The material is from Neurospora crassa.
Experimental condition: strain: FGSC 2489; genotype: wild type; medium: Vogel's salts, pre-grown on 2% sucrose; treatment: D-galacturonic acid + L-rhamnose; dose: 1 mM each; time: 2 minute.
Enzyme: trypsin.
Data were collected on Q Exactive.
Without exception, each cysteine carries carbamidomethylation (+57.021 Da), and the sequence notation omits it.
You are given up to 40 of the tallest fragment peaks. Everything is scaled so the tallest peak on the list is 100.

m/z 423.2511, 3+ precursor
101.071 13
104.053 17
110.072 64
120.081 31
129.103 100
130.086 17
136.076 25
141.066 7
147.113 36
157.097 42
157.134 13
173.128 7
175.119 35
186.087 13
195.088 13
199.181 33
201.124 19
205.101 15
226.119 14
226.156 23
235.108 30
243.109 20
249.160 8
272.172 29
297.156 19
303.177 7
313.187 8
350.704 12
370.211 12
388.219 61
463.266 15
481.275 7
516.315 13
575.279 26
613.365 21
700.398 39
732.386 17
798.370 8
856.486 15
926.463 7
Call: ILANGVSPKPSGK (prob. 99%)
Modifications: none; Formula: C56H98N16O17; Calculated mass: 1266.7296 Da; Precursor error: +1.5 ppm; Intensity explained: 42%; Cleavages seen: 6 of 12; From protein: 1,3-beta-glucanosyltransferase (NCU06781, Q1K8Y9); Protein's organism: Neurospora crassa
Explained peaks:
147.113  y1
388.219  y4
516.315  y5
613.365  y6
700.398  y7
350.704  y7^2+
856.486  y9
129.103  y1-H2O
130.086  y1-NH3
370.211  y4-H2O
199.181  a2
243.109  int ANG
313.187  int SPK